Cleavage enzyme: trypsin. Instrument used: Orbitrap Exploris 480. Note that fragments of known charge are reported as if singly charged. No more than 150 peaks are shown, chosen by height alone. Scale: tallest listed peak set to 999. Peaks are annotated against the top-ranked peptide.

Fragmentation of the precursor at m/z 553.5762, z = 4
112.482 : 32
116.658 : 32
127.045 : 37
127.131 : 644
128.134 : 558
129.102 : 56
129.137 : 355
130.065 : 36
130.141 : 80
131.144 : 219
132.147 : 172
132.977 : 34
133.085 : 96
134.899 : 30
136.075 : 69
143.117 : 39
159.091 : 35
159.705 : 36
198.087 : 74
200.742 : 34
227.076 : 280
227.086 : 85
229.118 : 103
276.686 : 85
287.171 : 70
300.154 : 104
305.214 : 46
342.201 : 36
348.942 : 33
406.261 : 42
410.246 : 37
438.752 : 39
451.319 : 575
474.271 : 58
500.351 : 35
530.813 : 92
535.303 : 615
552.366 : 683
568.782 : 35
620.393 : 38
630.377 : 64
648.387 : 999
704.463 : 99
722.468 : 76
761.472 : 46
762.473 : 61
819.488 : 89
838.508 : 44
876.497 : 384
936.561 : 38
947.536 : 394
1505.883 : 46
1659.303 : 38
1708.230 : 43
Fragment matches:
451.319: y1 +K[TMTpro]
276.686: y2++ +T
722.468: y4 +GL
936.561: y6 +VD
406.261: b1 +[TMTpro]-T
535.303: b2 +E
648.387: b3 +L
761.472: b4 +I
876.497: b5 +D
947.536: b6 +A
704.463: y4-H2O
819.488: y5-H2O
410.246: y5-H2O++
630.377: b3-H2O
620.393: a3
229.118: internal-ID
300.154: internal-IDA
342.201: internal-LID
305.214: tag ion
127.131: tag reporter
128.134: tag reporter
129.137: tag reporter
130.141: tag reporter
131.144: tag reporter
132.147: tag reporter
Best candidate: [TMTpro]-TELIDAIASGVDGLTK[TMTpro] (almost certain)
Formula: C85[13C]14H169N19[15N]4O32
Theoretical neutral mass: 2210.2655 Da
Share of listed intensity explained: 72%
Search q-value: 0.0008
Neutral mass: 2210.276 Da
Residues the ladder does not order: I7-G10, V11-D12, G13-L14